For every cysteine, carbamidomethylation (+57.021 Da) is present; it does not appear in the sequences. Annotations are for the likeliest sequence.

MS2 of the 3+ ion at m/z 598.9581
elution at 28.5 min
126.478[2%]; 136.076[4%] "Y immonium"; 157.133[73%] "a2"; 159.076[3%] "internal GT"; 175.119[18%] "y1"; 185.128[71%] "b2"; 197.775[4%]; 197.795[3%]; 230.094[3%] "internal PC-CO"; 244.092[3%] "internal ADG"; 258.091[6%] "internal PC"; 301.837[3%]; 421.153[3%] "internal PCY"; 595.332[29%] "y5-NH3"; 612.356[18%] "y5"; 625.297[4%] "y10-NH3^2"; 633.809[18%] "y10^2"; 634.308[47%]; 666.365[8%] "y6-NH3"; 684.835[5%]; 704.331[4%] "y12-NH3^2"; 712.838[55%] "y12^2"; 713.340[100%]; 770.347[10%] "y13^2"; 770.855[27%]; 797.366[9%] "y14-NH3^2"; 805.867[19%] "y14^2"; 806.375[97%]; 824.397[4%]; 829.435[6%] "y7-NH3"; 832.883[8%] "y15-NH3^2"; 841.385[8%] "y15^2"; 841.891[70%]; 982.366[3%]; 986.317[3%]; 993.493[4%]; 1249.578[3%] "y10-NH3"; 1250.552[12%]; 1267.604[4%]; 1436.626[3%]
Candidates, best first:
1) IAADGTPCYYAPPSRR | 0.90
Mass error: +0.3 ppm
Explained intensity: 50%
Protein: UBC core domain-containing protein (SMACR_04345, A0A8S9A0L8)
Position in protein: 385-400
Taxon: Sordaria macrospora
Neutral mass: 1793.852 Da

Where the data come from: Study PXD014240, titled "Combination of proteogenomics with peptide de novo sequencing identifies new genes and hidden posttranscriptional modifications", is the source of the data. Origin (species): Sordaria macrospora. Experimental condition: strain: R19027 (wild type); genotype: wild type; genome: PRJNA391581; material: mycelium; time: 7 days; medium: BMM liquid medium; method: trypsin digestion, pH 8. The proteins had been digested by trypsin.